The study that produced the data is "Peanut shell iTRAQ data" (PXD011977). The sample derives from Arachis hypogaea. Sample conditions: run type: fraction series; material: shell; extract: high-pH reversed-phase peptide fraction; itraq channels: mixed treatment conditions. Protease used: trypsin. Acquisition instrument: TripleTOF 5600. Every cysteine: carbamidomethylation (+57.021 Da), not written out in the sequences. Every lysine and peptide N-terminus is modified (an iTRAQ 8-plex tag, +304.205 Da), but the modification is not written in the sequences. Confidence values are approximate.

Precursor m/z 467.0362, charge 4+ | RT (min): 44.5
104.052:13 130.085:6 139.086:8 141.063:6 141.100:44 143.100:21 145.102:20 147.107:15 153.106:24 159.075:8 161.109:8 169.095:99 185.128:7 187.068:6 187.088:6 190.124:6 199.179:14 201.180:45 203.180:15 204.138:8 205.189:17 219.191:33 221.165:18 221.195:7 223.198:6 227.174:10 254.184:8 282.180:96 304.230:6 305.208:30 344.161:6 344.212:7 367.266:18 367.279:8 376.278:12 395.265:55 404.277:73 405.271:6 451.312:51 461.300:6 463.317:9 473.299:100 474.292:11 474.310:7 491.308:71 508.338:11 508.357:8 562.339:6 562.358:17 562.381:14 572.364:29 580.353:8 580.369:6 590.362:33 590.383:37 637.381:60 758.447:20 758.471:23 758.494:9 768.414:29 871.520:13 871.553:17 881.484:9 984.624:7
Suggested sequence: VSVPALLIMGEK - 99%
Modifications: only the fixed ones | Molecular formula: C71[13C]14H149N19[15N]2O22S | Calculated monoisotopic mass: 1864.1317 Da | Precursor mass error: -8.6 ppm | Precursor neutral mass: 1864.116 Da | Order not shown by the fragments: P4-A5
Ion assignments:
M immonium	104.052
int. PA-CO	141.100
int. GE-CO	159.075
int. PA	169.095
int. AL	185.128
int. GE	187.068
int. LL-CO	199.179
int. LL	227.174
y2-NH3++	282.180
cleaved tag	305.208
a1	376.278
int. PALL	395.265
b1	404.277
y1	451.312
a2	463.317
b2-H2O	473.299
b2-H2O isotope	474.310
b2	491.308
int. PALLI	508.338
y2-H2O	562.358
a3	562.381
b3-H2O	572.364
y2	580.369
b3	590.383
y3	637.381
b5	758.471
y4	768.414
b6	871.553
y5	881.484
b7	984.624